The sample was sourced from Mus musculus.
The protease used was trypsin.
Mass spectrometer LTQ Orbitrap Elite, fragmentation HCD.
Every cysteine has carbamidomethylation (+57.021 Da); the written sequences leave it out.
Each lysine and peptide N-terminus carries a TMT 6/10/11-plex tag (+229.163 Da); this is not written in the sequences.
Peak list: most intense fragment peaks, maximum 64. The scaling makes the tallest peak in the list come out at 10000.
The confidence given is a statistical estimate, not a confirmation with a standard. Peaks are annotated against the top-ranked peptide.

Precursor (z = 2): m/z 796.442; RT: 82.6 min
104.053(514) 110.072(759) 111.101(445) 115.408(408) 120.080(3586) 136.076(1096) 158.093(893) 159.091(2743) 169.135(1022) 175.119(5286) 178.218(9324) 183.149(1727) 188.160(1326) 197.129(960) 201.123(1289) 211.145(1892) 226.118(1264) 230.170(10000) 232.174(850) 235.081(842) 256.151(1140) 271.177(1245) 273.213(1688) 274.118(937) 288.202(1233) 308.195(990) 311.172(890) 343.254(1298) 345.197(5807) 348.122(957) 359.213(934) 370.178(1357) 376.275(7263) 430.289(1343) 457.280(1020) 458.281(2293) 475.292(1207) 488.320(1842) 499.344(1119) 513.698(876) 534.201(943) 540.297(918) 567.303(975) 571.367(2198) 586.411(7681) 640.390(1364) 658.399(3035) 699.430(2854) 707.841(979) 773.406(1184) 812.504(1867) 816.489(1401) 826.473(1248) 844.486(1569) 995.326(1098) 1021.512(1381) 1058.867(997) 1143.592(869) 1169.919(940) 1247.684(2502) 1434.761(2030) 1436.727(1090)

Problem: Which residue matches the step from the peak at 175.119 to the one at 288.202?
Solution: The residue matching the gap of 113.083 is leucine or isoleucine (L/I), residue mass 113.084.

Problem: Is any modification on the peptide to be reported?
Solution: No.

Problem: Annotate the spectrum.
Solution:
y1: 175.119
y2: 288.202
y4: 488.320
y8: 1021.512
y10: 1247.684
b1: 345.197
b2: 458.281
b3: 571.367
b4: 658.399
b5: 844.486
y1-NH3: 158.093
y2-NH3: 271.177
b4-H2O: 640.390
b5-H2O: 826.473
a2: 430.289
internal MES: 348.122
internal SWME: 534.201
imm M: 104.053
imm W: 159.091
cleaved tag: 230.170

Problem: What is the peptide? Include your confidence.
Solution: DLLSWMESIIR
Confidence in the match: 0.99